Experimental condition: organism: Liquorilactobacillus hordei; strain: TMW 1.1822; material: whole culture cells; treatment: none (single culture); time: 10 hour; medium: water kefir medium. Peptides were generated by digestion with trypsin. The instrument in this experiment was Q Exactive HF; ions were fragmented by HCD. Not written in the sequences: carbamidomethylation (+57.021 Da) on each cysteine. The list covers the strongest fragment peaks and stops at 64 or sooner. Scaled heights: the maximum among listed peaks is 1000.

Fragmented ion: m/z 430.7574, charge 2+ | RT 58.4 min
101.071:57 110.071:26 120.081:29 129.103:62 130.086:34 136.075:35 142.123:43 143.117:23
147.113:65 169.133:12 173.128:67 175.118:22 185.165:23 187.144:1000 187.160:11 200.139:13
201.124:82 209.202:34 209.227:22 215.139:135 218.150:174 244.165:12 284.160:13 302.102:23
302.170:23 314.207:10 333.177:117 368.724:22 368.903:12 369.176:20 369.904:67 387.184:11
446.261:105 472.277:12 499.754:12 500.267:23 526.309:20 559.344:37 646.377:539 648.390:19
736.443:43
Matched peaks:
ion	m/z
y1	147.113
y2	218.150
y3	333.177
y4	446.261
y5	559.344
y6	646.377
b2	215.139
b3	302.170
y1-H2O	129.103
y1-NH3	130.086
y2-H2O	200.139
y2-NH3	201.124
b3-H2O	284.160
a2	187.144
internal-ISI	314.207
Best hit: TISIIDAK 99%
Chemical formula: C38H69N9O13
Precursor mass error: -1.4 ppm
Intensity explained: 77%
Bonds covered: 6 of 7
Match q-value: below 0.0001
From protein: Asparagine--tRNA ligase (asnS, A0A3Q8CXE5)
Position in protein: 3-10
Taxon: Liquorilactobacillus hordei
Precursor neutral mass: 859.500 Da